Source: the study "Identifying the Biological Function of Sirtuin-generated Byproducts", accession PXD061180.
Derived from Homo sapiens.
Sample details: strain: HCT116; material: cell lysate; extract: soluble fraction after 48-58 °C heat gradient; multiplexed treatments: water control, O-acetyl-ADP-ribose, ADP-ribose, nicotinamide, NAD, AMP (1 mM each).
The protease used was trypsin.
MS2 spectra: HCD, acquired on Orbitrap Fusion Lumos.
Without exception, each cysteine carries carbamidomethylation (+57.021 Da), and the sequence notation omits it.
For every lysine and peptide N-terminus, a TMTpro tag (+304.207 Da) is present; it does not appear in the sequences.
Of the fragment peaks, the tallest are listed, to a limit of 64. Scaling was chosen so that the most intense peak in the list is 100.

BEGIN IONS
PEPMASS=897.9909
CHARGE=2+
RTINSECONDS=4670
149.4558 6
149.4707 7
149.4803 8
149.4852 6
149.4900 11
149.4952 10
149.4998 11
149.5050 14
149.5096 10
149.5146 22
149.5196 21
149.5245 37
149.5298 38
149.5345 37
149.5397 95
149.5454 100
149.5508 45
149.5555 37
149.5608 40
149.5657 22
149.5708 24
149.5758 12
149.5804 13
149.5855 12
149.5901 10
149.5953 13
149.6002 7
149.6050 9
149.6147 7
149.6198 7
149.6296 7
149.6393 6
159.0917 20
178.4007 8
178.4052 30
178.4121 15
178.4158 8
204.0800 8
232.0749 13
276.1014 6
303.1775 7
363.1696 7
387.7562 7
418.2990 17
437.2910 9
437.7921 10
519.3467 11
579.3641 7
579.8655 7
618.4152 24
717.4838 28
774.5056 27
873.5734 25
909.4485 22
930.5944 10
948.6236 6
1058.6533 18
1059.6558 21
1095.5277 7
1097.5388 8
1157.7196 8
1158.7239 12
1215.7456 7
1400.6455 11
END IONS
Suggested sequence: ITVVGVGQVGM(+15.99)ACAI (0.99)
Mods: oxidation on M11
Formula: C71[13C]7H136N18[15N]2O23S2
Matched intensity: 17%
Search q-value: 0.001
From protein: L-lactate dehydrogenase B chain (LDHB, P07195)
Residues: 24-38
Organism: Homo sapiens
Observed mass: 1793.967 Da
Specificity: one end was not made by the enzyme
Order not shown by the fragments: G10-A12, C13-I15
Fragment matches:
* 363.17 = y3
* 418.30 = b1
* 519.35 = b2
* 618.42 = b3
* 717.48 = b4
* 774.51 = b5
* 873.57 = b6
* 930.59 = b7
* 1058.65 = b8
* 1157.72 = b9
* 1059.66 = b8 M+1